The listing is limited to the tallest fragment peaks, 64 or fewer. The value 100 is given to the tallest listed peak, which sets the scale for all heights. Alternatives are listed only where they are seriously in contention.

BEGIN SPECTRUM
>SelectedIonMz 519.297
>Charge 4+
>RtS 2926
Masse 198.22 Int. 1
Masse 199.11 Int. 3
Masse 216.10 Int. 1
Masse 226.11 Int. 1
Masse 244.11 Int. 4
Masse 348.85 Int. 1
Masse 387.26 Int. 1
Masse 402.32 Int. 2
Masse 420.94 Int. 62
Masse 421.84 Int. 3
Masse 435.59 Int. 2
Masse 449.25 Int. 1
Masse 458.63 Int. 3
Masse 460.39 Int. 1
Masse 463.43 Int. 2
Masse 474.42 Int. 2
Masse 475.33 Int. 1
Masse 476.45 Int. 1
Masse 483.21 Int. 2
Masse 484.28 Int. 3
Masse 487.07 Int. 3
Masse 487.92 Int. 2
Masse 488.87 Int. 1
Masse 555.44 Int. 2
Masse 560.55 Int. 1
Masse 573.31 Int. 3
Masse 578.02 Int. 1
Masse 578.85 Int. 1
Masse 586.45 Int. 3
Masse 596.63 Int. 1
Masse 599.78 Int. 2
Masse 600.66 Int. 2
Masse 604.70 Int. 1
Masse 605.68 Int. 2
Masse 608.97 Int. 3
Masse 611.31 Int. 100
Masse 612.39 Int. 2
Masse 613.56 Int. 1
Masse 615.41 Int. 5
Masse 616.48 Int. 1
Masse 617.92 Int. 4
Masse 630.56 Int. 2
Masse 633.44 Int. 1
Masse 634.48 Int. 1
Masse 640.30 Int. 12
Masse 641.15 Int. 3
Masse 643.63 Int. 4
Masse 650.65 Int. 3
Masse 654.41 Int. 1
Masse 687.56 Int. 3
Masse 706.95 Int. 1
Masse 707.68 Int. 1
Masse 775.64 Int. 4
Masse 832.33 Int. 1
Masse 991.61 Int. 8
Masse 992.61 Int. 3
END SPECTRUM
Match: (cam)-VSPAIHITAATDPKVEIVR (75%); else VSPAIH(cam)ITAATDPKVEIVR (5%); else none of these (20%)
The site of the modification is ambiguous.
Precursor neutral mass: 2073.159 Da
Annotation, assuming the first: 244.11: b2; 420.94: y7(2+); 474.42: b9(2+); 599.78: y11(2+); 608.97: b12-H2O(2+); 611.31: y17(3+); 615.41: y5; 616.48: y5 M+1; 617.92: b12(2+); 640.30: y18(3+); 650.65: y12(2+)

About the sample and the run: Organisms in this study: Mus musculus and Rattus norvegicus. Recorded for this sample: material: brain membrane fraction; treatment: affinity purification with anti-RTN4R; method: Orbitrap Elite, CID top10. The enzyme used for digestion was trypsin. Expect fragment mass errors of up to 0.5 m/z.